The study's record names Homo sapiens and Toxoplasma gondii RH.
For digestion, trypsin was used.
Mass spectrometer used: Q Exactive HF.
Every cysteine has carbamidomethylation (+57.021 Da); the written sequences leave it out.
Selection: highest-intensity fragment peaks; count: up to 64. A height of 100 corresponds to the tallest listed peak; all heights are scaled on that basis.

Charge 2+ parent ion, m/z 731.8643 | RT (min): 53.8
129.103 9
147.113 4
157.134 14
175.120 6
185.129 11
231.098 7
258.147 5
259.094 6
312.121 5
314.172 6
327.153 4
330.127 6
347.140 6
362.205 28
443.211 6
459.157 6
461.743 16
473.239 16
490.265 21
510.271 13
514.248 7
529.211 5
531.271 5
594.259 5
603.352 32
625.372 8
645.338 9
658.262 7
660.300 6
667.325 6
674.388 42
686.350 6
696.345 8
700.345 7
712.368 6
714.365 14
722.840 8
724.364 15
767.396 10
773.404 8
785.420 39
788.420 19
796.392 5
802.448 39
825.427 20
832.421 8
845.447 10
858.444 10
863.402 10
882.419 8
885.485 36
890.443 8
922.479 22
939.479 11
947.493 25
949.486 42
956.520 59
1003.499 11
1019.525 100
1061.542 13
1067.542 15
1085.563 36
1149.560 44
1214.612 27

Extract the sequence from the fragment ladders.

The neutral mass of the precursor (m/z 731.8643, 2+) is 1461.714 Da.

y ladder as read from the C-terminus, with water plus a proton (19.018) as the base:
y1 147.113: +128.095 = K
y3 362.205: +215.092 = possibly N + T, or Q + S (order not shown)
y4 490.265: +128.060 = Q
y5 603.352: +113.087 = L/I
y6 674.388: +71.036 = A
y7 802.448: +128.060 = Q
y8 949.486: +147.038 = M(+15.99)
y10 1149.560: +200.074 = possibly A + E (order not shown)
From the final y ion to the whole peptide (MH+): 313.16 = a stretch that the mass alone does not identify

The b ions, taken from the N-terminus, build up from a proton (1.007):
b2 185.129: +184.122 = possibly A + L/I (order not shown)
b3 314.172: +129.043 = E
b4 443.211: +129.039 = E
b5 514.248: +71.037 = A

Combined: [gap 184.122]EEAM(+15.99)QALQ[gap 215.092]K. These steps give only the mass of each gap. L stands for leucine or isoleucine, which have the same mass.

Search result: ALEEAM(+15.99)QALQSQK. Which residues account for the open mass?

184.122 = AL (calculated 184.121)
215.092 = SQ (calculated 215.091)
The peptide's calculated mass is 1461.713 Da.

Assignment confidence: 99%
Fragment annotation:
129.103  y1-H2O
147.113  y1
157.134  a2
185.129  b2
258.147  y2-NH3
314.172  b3
347.140  int(AM(+15.99)Q)
362.205  y3
443.211  b4
473.239  y4-NH3
490.265  y4
514.248  b5
603.352  y5
674.388  y6
696.345  y12++
785.420  y7-NH3
796.392  b8-CH4SO
802.448  y7
885.485  y8-CH4SO
949.486  y8
956.520  y9-CH4SO
1003.499  y9-NH3
1085.563  y10-CH4SO
1149.560  y10
1214.612  y11-CH4SO